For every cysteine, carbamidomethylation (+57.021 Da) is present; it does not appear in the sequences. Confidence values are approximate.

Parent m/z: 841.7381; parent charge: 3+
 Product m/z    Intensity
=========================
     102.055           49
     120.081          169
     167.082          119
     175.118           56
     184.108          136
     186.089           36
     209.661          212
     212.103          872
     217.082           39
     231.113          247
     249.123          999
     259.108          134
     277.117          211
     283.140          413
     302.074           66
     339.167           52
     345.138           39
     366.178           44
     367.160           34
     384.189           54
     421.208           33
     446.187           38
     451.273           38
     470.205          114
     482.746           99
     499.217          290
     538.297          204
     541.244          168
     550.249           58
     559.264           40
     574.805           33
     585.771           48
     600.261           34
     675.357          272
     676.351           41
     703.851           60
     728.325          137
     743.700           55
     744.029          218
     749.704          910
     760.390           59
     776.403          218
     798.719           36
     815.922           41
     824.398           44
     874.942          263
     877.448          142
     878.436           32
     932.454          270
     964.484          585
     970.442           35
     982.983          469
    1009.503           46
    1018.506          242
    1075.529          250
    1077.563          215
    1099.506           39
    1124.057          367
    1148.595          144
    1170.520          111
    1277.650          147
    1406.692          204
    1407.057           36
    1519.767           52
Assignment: EFPNATDTQIEEALSTTHSLYR [99%]
Modified residues: none
Matched intensity: 84%
Bond coverage: 19 of 21
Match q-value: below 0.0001
Protein: Succinate-semialdehyde dehydrogenase (BSQ49_00475, A0A3S6QRG7)
Residues the ladder does not order: T8-Q9, L20-Y21
Interpreted peaks: 102.06 = a1; 120.08 = imm. F; 175.12 = y1; 184.11 = internal-PN-CO; 186.09 = internal-NA; 212.10 = internal-PN; 217.08 = internal-TD; 249.12 = a2; 259.11 = b2-H2O; 277.12 = b2; 283.14 = internal-PNA; 345.14 = internal-DTQ; 384.19 = internal-PNAT; 446.19 = internal-TDTQ; 451.27 = y3; 470.21 = b4-H2O; 482.75 = y8^2; 499.22 = internal-PNATD; 538.30 = y4; 541.24 = b5-H2O; 574.81 = y10^2; 600.26 = internal-PNATDT; 675.36 = y5; 703.85 = y12^2; 749.70 = y20^3; 760.39 = y13^2; 776.40 = y6; 798.72 = y21^3; 874.94 = y15^2; 877.45 = y7; 932.45 = y16^2; 964.48 = y8; 982.98 = y17^2; 1009.50 = y18-H2O^2; 1018.51 = y18^2; 1075.53 = y19^2; 1077.56 = y9; 1099.51 = b10-H2O; 1124.06 = y20^2; 1148.60 = y10; 1277.65 = y11; 1406.69 = y12; 1519.77 = y13

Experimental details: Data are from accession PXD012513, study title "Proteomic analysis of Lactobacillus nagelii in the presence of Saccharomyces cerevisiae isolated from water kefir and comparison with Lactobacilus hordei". Cultures TCA-precipitated, acetone washed, urea lysis with glass-bead disruption, DTT reduction, chloroacetamide alkylation, trypsin digestion, C18 desalting; nanoLC C18 120 min gradient on Q Exactive HF, data-dependent HCD, label-free. Proteins were digested with trypsin. Spectra were acquired by HCD fragmentation; the instrument was Q Exactive HF.